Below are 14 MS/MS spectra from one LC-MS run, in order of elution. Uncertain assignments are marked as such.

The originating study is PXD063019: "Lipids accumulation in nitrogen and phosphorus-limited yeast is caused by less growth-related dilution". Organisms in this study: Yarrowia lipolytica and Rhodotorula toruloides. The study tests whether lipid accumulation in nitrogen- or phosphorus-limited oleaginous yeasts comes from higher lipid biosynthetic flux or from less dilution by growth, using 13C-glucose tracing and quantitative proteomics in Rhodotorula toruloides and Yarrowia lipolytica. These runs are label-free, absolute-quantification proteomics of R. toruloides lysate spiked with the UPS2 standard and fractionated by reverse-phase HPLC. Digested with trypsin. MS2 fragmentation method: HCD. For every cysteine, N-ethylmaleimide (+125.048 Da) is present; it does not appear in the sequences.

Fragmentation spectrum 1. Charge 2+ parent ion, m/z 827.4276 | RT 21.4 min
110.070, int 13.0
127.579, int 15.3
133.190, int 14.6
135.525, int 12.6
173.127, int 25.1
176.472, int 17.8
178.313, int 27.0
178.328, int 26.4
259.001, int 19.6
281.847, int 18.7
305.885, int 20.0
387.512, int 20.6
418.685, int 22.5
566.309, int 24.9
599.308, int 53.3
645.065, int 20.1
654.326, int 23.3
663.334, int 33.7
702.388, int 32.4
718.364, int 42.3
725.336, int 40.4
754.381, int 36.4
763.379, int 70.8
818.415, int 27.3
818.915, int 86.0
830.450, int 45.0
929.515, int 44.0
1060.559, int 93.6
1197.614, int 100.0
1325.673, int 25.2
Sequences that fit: {"SLQQHMVQNEGVRK": "99%"}
Chemical formula: C68H116N24O22S
Calculated mass: 1652.8417 Da
Error: -0.6 ppm
From protein: BY PROTMAP: gi|472583649|gb|EMS21273.1| stress-induced-phosphoprotein 1 [Rhodosporidium toruloides NP11] gi|647403308|emb|CDR49450.1| RHTO0S26e02036g1_1 [Rhodosporidium toruloides] (FGENESH: predicted gene_4.209, A0A0K3CDB1)
Position in protein: 306-319
Taxon: Rhodotorula toruloides
Labelled peaks: [(1197.614, "y10"), (1060.559, "y9"), (818.915, "prec-NH3²⁺"), (599.308, "y10²⁺"), (830.450, "y7"), (929.515, "y8"), (718.364, "y12-H2O²⁺"), (725.336, "b6"), (754.381, "b13²⁺"), (663.334, "y11²⁺"), (702.388, "y6"), (818.415, "prec-H2O²⁺"), (1325.673, "y11"), (173.127, "a2"), (654.326, "y11-H2O²⁺"), (110.070, "H immonium")]

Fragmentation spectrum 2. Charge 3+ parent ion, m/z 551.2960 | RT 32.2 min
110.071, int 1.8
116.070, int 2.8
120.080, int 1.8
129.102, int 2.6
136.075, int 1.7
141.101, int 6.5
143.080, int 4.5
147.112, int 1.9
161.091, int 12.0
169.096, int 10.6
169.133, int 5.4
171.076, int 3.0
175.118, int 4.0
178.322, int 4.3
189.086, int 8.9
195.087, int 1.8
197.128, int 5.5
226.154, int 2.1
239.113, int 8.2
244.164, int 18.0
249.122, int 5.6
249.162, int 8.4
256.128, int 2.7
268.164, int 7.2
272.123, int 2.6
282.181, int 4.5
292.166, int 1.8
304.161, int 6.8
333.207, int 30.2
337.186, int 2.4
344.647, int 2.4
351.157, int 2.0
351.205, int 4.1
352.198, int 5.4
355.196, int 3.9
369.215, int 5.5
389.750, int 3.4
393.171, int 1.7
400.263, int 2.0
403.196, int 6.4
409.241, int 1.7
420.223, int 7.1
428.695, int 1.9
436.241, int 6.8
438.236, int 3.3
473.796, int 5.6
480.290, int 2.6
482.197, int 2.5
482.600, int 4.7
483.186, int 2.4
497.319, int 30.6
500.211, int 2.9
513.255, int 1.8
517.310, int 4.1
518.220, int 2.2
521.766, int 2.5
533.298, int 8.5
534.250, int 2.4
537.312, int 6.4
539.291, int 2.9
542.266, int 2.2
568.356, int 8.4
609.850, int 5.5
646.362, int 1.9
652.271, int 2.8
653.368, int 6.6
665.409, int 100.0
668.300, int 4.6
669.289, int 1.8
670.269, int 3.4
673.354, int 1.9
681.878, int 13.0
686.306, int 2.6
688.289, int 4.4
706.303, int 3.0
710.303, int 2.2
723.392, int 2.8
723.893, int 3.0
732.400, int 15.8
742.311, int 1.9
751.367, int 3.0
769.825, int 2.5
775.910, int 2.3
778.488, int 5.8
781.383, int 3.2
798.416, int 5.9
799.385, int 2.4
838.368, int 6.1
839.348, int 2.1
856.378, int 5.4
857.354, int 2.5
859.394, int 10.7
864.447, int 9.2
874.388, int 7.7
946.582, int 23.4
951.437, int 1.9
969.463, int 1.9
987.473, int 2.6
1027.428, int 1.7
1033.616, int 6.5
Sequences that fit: {"TSTGSNASPALPAPPRK": "98%"}
Chemical formula: C70H118N22O24
Calculated mass: 1650.8689 Da
Error: -1.7 ppm
Labelled peaks: [(665.409, "y6"), (497.319, "y4"), (333.207, "y6²⁺"), (946.582, "y9"), (732.400, "y15²⁺"), (681.878, "y14²⁺"), (161.091, "a2"), (169.096, "internal PA"), (189.086, "b2"), (568.356, "y5"), (249.162, "y4²⁺"), (874.388, "b10"), (653.368, "y13²⁺"), (141.101, "internal PA-CO"), (1033.616, "y10"), (778.488, "y7"), (473.796, "y9²⁺"), (369.215, "internal SPAL"), (609.850, "y12²⁺"), (856.378, "b10-H2O"), (282.181, "internal PAL"), (688.289, "b8-H2O"), (517.310, "y10²⁺"), (389.750, "y7²⁺"), (171.076, "b2-H2O"), (723.893, "y15-NH3²⁺"), (706.303, "b8"), (723.392, "y15-H2O²⁺"), (256.128, "internal ASP"), (480.290, "y4-NH3"), (987.473, "b11"), (272.123, "b3-H2O"), (129.102, "y1-H2O"), (857.354, "b10-NH3"), (775.910, "y16²⁺"), (400.263, "y3"), (147.112, "y1"), (969.463, "b11-H2O"), (673.354, "y14-NH3²⁺")]

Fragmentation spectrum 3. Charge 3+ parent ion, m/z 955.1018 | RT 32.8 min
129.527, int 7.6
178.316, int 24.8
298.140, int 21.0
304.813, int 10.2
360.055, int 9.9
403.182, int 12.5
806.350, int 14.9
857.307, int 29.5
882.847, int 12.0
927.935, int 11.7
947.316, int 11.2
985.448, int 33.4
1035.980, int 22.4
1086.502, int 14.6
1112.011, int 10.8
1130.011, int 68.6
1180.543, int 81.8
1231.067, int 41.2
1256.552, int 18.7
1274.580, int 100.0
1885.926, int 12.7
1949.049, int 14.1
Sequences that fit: {"DSISTTSTTSTGLSSSGSYTGGAHSSDRR": "90%"}
Chemical formula: C112H183N37O51
Calculated mass: 2862.2864 Da
Error: -1.0 ppm
Labelled peaks: [(1274.580, "y26²⁺"), (1180.543, "y24²⁺"), (1130.011, "y23²⁺"), (1231.067, "y25²⁺"), (985.448, "y20²⁺"), (1035.980, "y21²⁺"), (298.140, "b3-H2O"), (806.350, "y16²⁺"), (1086.502, "y22²⁺"), (403.182, "b4")]

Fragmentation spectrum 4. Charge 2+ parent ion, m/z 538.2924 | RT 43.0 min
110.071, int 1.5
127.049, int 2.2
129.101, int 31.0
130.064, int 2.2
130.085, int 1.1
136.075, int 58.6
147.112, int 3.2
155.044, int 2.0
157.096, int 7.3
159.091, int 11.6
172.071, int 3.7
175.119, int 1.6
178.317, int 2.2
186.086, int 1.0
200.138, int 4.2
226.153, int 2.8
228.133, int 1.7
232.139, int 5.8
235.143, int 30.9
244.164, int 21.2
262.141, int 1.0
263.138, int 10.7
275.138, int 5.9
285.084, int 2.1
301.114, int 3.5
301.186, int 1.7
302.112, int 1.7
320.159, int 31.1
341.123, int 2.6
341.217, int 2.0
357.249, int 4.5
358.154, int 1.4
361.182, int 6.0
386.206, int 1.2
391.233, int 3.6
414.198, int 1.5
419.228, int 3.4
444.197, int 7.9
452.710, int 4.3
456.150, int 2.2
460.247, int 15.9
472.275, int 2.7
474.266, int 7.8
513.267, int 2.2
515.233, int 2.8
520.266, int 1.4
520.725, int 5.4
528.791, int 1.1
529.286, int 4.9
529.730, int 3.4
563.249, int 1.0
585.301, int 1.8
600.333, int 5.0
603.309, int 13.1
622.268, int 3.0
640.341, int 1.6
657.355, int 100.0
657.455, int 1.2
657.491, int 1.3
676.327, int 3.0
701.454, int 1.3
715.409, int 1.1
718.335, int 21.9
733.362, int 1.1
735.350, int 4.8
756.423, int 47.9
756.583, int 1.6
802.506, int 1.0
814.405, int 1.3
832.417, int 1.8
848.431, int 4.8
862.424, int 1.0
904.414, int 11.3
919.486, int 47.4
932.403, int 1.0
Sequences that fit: {"GVYVGQDLPK": "99%"}
Chemical formula: C49H78N12O15
Calculated mass: 1074.5710 Da
Error: -0.7 ppm
Labelled peaks: [(657.355, "y6"), (136.075, "Y immonium"), (756.423, "y7"), (919.486, "y8"), (320.159, "b3"), (129.101, "a2"), (235.143, "internal VY-CO"), (244.164, "y2"), (460.247, "y8²⁺"), (263.138, "internal VY"), (157.096, "b2"), (600.333, "y5"), (529.286, "prec-H2O²⁺"), (357.249, "y3"), (391.233, "a4"), (301.114, "internal GQD"), (419.228, "b4"), (147.112, "y1"), (226.153, "y2-H2O"), (472.275, "y4"), (832.417, "b8"), (414.198, "internal GQDL"), (814.405, "b8-H2O"), (130.085, "y1-NH3"), (186.086, "internal GQ")]
Another precursor seems to contribute: GNWDELEGR [z=2] - b2 172.071, y1 175.119, y2 232.139, y3 361.182, y4 474.266, y5 603.309, y6 718.335, y7 904.414

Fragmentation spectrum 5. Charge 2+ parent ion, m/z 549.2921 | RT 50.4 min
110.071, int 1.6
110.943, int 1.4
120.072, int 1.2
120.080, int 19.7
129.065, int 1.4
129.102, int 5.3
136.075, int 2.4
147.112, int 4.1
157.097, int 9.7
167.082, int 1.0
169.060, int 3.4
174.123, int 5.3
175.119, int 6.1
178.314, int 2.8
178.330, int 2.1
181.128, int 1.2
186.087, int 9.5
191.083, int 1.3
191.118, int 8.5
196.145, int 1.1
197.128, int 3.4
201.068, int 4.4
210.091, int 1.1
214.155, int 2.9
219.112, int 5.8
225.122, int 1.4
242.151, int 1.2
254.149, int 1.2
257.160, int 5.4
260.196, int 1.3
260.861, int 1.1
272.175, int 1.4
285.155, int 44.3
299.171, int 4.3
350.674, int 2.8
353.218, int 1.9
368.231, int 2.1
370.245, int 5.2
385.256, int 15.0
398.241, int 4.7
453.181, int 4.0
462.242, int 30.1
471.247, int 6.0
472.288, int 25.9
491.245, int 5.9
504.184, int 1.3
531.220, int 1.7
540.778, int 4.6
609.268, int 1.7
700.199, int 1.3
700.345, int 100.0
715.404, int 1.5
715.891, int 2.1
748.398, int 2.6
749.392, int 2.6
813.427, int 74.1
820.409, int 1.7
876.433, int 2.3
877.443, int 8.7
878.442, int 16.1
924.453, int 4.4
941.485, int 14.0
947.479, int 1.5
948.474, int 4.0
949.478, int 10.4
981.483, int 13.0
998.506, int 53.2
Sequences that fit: {"VGQICSPIR": "99%"}
Chemical formula: C47H80N14O14S
Calculated mass: 1096.5699 Da
Error: -0.2 ppm
Labelled peaks: [(700.345, "y5"), (813.427, "y6"), (998.506, "y8"), (285.155, "b3"), (462.242, "y7-H2O²⁺"), (472.288, "y4"), (385.256, "y3"), (941.485, "y7"), (981.483, "y8-NH3"), (157.097, "b2"), (186.087, "internal GQ"), (175.119, "y1"), (471.247, "y7²⁺"), (491.245, "y8-NH3²⁺"), (257.160, "a3"), (129.102, "a2"), (370.245, "a4"), (398.241, "b4"), (540.778, "prec-NH3²⁺"), (924.453, "y7-NH3"), (299.171, "internal GQI"), (214.155, "internal QI-CO"), (350.674, "y5²⁺"), (368.231, "y3-NH3"), (609.268, "b5-NH3"), (242.151, "internal QI")]

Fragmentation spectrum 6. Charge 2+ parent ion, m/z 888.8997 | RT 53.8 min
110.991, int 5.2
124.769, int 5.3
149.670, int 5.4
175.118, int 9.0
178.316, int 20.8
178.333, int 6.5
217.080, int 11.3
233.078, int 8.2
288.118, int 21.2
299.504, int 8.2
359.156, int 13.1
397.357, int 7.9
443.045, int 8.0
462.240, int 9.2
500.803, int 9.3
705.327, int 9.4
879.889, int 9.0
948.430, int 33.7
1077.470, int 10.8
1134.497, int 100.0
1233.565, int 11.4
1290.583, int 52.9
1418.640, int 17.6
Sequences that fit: {"SEAAQGVGEGWNETWR": "99%"}
Chemical formula: C76H109N23O27
Calculated mass: 1775.7863 Da
Error: -0.8 ppm
Labelled peaks: [(1134.497, "y9"), (1290.583, "y11"), (948.430, "y7"), (288.118, "b3"), (1418.640, "y12"), (359.156, "b4"), (1233.565, "y10"), (217.080, "b2"), (1077.470, "y8"), (705.327, "y5"), (462.240, "y3"), (879.889, "prec-H2O²⁺"), (175.118, "y1")]

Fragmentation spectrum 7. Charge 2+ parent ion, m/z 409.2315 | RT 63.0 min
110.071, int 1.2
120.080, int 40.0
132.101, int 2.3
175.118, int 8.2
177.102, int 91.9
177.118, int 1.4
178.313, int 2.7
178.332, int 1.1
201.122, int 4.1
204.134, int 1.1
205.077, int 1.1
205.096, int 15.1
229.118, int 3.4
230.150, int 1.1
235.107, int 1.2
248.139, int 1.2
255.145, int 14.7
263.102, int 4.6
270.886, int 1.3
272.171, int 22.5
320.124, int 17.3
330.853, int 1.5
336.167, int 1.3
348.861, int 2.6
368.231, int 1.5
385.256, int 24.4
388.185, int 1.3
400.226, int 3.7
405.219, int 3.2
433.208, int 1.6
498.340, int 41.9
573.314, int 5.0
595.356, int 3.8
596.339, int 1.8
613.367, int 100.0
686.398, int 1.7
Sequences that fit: {"GFDLLPR": "99%"}
Chemical formula: C38H60N10O10
Calculated mass: 816.4494 Da
Error: -1.1 ppm
Labelled peaks: [(613.367, "y5"), (177.102, "a2"), (498.340, "y4"), (120.080, "F immonium"), (385.256, "y3"), (272.171, "y2"), (320.124, "b3"), (205.096, "b2"), (255.145, "y2-NH3"), (175.118, "y1"), (263.102, "internal FD"), (201.122, "internal DL-CO"), (595.356, "y5-H2O"), (400.226, "prec-H2O²⁺"), (229.118, "internal DL"), (596.339, "y5-NH3"), (433.208, "b4"), (368.231, "y3-NH3"), (235.107, "internal FD-CO")]

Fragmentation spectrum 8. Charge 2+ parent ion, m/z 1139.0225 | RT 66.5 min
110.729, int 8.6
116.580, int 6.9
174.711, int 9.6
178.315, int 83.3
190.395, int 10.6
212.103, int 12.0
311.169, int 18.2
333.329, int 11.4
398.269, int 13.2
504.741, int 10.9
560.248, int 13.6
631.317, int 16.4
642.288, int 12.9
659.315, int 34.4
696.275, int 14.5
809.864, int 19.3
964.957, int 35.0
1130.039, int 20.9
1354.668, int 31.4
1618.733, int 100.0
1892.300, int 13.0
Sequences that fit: {"AGGYPNVPGCYNQEQVAAWK": "60%"}
Labelled peaks: [(1618.733, "y13"), (964.957, "y16²⁺"), (659.315, "b7"), (809.864, "y13²⁺"), (311.169, "internal PNV"), (631.317, "a7"), (560.248, "b6"), (642.288, "b7-NH3"), (212.103, "internal PN")]

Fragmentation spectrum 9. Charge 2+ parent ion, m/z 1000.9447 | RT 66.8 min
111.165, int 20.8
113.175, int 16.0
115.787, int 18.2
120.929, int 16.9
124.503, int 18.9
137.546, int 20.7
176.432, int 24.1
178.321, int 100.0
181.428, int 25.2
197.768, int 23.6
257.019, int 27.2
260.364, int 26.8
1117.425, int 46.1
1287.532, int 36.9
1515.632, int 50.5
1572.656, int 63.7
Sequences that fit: {"LESVGPMGITEMDYSEDK": "60%"}
Labelled peaks: [(1572.656, "y14"), (1515.632, "y13"), (1117.425, "y9"), (1287.532, "y11")]

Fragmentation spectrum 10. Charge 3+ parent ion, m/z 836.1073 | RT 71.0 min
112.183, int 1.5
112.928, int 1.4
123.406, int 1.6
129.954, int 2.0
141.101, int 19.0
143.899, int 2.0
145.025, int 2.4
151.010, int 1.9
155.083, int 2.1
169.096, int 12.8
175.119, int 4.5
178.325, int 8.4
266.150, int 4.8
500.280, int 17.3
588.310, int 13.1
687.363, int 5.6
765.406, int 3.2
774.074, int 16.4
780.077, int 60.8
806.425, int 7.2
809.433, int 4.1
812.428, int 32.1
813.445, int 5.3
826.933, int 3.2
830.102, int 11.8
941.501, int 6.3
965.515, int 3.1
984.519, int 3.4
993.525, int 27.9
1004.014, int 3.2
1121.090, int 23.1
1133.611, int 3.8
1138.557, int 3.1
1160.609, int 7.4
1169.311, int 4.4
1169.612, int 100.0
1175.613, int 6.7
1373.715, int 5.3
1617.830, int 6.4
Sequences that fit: {"APPPGTPGITPFPTPHQVVDLPDR": "90%"}
Chemical formula: C115H176N30O33
Calculated mass: 2505.3016 Da
Error: -0.6 ppm
Labelled peaks: [(1169.612, "y22²⁺"), (780.077, "y22³⁺"), (812.428, "y23³⁺"), (993.525, "y18²⁺"), (1121.090, "y21²⁺"), (141.101, "a2"), (500.280, "y4"), (588.310, "y10²⁺"), (169.096, "b2"), (830.102, "prec-H2O³⁺"), (1160.609, "y22-H2O²⁺"), (1175.613, "y10"), (1617.830, "y14"), (941.501, "y8"), (687.363, "y12²⁺"), (813.445, "y7"), (1373.715, "y12"), (266.150, "b3"), (175.119, "y1"), (809.433, "y14²⁺"), (1133.611, "b12"), (984.519, "y18-H2O²⁺"), (1004.014, "b20²⁺")]

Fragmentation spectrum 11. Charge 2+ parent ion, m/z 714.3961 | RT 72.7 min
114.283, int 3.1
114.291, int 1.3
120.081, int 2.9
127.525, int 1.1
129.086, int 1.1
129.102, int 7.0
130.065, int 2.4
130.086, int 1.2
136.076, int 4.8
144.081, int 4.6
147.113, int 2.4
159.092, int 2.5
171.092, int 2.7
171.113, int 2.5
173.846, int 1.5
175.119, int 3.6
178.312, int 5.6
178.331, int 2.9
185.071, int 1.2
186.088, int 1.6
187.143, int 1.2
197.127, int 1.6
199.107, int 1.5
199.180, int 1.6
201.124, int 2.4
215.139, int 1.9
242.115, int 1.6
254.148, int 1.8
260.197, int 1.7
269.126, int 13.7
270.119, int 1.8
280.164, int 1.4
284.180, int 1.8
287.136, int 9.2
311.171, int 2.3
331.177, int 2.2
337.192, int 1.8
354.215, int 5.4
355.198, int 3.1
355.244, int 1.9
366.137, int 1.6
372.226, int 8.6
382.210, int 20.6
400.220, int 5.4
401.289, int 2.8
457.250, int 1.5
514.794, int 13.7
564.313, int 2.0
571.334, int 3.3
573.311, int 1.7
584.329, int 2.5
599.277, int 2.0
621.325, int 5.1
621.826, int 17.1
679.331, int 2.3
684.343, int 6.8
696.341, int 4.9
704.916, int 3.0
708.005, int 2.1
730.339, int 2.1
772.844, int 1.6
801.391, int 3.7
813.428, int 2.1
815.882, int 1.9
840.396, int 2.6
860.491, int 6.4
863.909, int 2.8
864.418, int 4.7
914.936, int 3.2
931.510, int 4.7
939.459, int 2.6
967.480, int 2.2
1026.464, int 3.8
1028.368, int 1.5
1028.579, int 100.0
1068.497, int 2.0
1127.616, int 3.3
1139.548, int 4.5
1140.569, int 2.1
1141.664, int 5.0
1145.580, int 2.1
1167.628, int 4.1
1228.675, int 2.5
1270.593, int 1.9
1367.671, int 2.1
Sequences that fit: {"GAGTIPASSLGDILR": "99%"}
Chemical formula: C61H106N18O21
Calculated mass: 1426.7780 Da
Error: -0.2 ppm
Labelled peaks: [(1028.579, "y10"), (382.210, "b5-H2O"), (269.126, "b4-H2O"), (514.794, "y10²⁺"), (287.136, "b4"), (372.226, "a5"), (860.491, "y8"), (400.220, "b5"), (1141.664, "y11"), (175.119, "y1"), (571.334, "y11²⁺"), (401.289, "y3"), (171.113, "internal LG"), (201.124, "internal SL"), (215.139, "internal TI"), (197.127, "internal TI-H2O"), (186.088, "b3"), (187.143, "internal TI-CO")]

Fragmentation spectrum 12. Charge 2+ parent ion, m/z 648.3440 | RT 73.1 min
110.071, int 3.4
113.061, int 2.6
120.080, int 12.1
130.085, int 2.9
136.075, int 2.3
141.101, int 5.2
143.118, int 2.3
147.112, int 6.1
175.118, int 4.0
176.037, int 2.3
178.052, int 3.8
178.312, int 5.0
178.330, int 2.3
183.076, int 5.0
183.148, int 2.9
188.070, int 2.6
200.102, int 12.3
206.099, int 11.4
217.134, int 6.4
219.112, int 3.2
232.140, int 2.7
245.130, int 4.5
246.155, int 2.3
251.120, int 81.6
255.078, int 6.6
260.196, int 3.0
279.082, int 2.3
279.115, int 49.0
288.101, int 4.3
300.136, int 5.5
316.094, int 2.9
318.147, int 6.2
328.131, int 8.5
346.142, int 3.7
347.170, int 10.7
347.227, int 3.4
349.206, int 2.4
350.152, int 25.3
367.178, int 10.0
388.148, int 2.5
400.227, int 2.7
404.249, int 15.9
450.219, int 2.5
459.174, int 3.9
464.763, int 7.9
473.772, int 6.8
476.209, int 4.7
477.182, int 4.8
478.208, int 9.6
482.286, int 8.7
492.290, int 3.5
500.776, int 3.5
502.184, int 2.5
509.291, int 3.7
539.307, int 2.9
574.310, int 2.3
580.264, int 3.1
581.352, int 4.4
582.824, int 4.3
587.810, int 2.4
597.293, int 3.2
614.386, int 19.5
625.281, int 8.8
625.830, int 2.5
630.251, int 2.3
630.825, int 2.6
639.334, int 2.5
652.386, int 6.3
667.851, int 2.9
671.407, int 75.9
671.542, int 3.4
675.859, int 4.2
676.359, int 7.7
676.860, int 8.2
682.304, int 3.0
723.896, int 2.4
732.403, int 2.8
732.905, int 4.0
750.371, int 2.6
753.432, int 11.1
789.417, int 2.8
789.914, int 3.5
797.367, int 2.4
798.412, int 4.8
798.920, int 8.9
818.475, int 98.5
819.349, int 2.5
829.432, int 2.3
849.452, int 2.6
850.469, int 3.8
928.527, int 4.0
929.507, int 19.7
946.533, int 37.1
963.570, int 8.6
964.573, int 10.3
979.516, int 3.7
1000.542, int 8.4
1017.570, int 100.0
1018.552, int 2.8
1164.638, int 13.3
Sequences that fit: {"MFAQFGPIGSIK": "99%"}
Chemical formula: C61H94N14O15S
Calculated mass: 1294.6744 Da
Error: -0.7 ppm
Labelled peaks: [(1017.570, "y10"), (818.475, "y8"), (251.120, "a2"), (671.407, "y7"), (279.115, "b2"), (946.533, "y9"), (350.152, "b3"), (929.507, "y9-NH3"), (614.386, "y6"), (404.249, "y4"), (1164.638, "y11"), (200.102, "internal AQ"), (120.080, "F immonium"), (347.170, "internal FAQ"), (478.208, "b4"), (625.281, "b5"), (1000.542, "y10-NH3"), (464.763, "y9-H2O²⁺"), (473.772, "y9²⁺"), (147.112, "y1"), (582.824, "y11²⁺"), (928.527, "y9-H2O"), (509.291, "y10²⁺"), (500.776, "y10-NH3²⁺"), (347.227, "y3"), (219.112, "internal FA"), (260.196, "y2"), (682.304, "b6"), (130.085, "y1-NH3"), (639.334, "prec-H2O²⁺"), (450.219, "a4"), (574.310, "y11-NH3²⁺")]

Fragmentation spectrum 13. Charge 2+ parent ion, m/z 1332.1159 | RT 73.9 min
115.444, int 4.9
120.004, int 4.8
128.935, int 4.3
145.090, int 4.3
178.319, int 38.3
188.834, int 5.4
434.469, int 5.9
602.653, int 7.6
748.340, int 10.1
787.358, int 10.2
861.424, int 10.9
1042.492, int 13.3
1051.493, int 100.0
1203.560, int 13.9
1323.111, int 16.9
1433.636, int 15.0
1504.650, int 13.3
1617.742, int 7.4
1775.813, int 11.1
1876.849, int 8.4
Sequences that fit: {"FGLDEPGATGTLADDGGEVLNEQAMR": "60%", "FGLDEPGATGTIADDGGEVLNEQAMR": "30%"}
Mass alone cannot separate the I and L versions.
Labelled peaks (best match): [(1051.493, "y21²⁺"), (1323.111, "prec-H2O²⁺"), (1433.636, "y13"), (1203.560, "y11"), (1504.650, "y14"), (1042.492, "y21-H2O²⁺"), (1775.813, "y17"), (861.424, "y7"), (787.358, "b8"), (748.340, "y6"), (1876.849, "y18"), (1617.742, "y15")]

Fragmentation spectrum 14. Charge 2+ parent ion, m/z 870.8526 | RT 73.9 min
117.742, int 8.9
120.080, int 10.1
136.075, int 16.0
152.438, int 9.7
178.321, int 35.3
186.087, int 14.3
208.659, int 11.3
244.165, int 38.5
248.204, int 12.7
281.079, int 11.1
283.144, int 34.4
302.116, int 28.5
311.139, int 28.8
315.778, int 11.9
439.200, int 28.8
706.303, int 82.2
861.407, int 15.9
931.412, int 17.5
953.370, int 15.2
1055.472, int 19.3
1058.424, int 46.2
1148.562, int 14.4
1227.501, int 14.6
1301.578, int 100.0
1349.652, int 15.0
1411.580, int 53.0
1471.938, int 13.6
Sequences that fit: {"TCPSGDFGDFSCVR": "60%"}
Labelled peaks: [(706.303, "y12²⁺"), (1411.580, "y12"), (302.116, "a2"), (1055.472, "y8"), (1227.501, "y10"), (120.080, "F immonium")]